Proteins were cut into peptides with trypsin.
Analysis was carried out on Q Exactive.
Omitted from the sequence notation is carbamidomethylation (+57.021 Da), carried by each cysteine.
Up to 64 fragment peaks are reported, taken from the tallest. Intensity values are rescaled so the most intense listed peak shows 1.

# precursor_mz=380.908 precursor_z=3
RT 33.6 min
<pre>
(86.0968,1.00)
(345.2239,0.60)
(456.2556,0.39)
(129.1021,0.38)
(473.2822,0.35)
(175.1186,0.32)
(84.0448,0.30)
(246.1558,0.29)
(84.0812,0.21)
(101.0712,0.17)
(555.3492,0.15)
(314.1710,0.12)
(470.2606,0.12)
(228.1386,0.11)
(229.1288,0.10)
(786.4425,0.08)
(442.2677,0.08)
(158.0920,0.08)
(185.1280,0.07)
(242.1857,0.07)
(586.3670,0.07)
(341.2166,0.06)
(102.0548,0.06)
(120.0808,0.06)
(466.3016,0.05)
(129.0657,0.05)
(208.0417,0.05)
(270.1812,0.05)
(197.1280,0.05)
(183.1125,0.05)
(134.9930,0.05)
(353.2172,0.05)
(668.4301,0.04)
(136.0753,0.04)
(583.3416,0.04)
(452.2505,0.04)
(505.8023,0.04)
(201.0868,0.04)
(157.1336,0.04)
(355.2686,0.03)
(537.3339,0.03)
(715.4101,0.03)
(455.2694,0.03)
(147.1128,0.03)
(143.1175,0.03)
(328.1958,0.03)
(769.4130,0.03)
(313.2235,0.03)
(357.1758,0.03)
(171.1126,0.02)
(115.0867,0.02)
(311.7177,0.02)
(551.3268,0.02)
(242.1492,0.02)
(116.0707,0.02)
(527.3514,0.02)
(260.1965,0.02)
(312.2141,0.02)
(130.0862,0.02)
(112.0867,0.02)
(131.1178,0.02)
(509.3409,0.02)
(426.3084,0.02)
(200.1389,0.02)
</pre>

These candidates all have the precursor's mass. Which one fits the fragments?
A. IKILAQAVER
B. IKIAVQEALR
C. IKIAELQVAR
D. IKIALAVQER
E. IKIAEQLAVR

Candidate C: IKIAELQVAR.

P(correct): 98%
Peak assignments:
y1	175.1186
y2	246.1558
y3	345.2239
y4	473.2822
y5	586.3670
y6	715.4101
y7	786.4425
b2	242.1857
b3	355.2686
b4	426.3084
b5	555.3492
b6	668.4301
y1-NH3	158.0920
y2-NH3	229.1288
y3-NH3	328.1958
y4-H2O	455.2694
y4-NH3	456.2556
y7-NH3	769.4130
y9-NH3(2+)	505.8023
b5-H2O	537.3339
a5	527.3514
internal-VA-CO	143.1175
internal-IA-CO	157.1336
internal-VA	171.1126
internal-IA	185.1280
internal-AE	201.0868
internal-LQ	242.1492
internal-KIA	313.2235
internal-IAE	314.1710
internal-LQV	341.2166
internal-KIAE	442.2677
internal-ELQV	470.2606
immonium E-H2O	84.0448
immonium K-NH3	84.0812
immonium L/I	86.0968
immonium Q	101.0712
immonium E	102.0548
immonium R-NH3	112.0867